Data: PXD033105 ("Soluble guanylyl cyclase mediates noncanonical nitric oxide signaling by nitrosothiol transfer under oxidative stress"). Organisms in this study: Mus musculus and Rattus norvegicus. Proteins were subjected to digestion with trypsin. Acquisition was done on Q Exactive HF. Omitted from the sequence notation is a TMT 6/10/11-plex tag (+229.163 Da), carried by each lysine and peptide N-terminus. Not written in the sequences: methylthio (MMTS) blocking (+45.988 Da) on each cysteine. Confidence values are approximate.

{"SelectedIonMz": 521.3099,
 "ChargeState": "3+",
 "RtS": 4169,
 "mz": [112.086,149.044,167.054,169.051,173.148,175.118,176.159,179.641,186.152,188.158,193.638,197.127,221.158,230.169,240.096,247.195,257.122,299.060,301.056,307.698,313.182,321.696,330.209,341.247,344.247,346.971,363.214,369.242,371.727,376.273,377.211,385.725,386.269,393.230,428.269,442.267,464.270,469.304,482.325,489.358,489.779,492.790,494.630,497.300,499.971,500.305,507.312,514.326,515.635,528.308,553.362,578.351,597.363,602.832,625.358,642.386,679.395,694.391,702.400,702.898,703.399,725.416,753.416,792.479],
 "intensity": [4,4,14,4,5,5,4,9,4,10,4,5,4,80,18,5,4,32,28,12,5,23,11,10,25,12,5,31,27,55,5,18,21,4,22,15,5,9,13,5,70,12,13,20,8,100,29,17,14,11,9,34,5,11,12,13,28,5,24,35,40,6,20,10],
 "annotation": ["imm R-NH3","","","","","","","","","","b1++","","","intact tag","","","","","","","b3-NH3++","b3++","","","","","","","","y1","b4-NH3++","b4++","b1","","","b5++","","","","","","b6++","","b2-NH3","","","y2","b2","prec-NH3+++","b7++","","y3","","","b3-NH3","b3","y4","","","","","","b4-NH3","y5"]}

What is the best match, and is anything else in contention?
RQQQLTAMK
Match confidence: 99%

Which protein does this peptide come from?
Myosin-11 (Myh11, O08638, Mus musculus), residues 809 to 817 (shared; other genes: 4).